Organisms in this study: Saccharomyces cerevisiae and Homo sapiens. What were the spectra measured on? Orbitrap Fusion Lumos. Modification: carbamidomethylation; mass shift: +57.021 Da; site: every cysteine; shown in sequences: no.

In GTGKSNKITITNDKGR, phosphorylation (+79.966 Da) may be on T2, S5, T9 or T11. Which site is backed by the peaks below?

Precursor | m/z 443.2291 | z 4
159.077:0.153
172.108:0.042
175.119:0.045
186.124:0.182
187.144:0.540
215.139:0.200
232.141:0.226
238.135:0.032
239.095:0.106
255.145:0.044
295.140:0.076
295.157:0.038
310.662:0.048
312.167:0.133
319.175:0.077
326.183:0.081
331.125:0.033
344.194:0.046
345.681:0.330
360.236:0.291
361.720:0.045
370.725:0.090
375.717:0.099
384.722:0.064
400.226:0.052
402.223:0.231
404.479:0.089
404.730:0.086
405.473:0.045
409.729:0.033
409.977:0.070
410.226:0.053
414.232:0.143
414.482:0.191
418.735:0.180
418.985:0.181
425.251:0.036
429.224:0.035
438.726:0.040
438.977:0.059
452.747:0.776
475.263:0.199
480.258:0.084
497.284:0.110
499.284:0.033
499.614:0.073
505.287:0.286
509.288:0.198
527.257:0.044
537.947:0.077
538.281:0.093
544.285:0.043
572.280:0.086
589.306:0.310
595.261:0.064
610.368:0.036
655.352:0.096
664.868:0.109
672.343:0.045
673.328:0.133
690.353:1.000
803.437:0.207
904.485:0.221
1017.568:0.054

Site assignment: S5 (GTGKS(+79.97)NKITITNDKGR). Evidence: b2 at 159.077, b4 at 344.194 and y14^3+ at 537.947. Fits S5. Does not fit T2. The fragment evidence, y8^2+ at 452.747, y9^2+ at 509.288 and y8 at 904.485, agrees with S5 but not with T9. S5, not T11, is consistent with y6^2+ at 345.681, y8^2+ at 452.747 and y6 at 690.353.

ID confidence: 98%
Peaks accounted for: y1 175.119; y2 232.141; y3 360.236; y4 475.263; y4^2+ 238.135; y5 589.306; y5^2+ 295.157; y6 690.353; y6^2+ 345.681; y7 803.437; y7^2+ 402.223; y8 904.485; y8^2+ 452.747; y9 1017.568; y9^2+ 509.288; y14^3+ 537.947; b2 159.077; b4 344.194; y3-NH3^2+ 172.108; y5-NH3 572.280; y6-H2O 672.343; y6-NH3 673.328; y12-H3PO4^2+ 664.868; b4-H2O 326.183; b6-H3PO4 527.257; b7-H3PO4 655.352; b8-H3PO4^2+ 384.722; precursor-H3PO4^4+ 418.735; precursor-H2O^4+ 438.726; precursor-NH3^4+ 438.977; int GK 186.124; int IT-CO 187.144; int IT 215.139; int TND 331.125; precursor-H3PO4^4+ M+1 418.985; y14^3+ M+1 538.281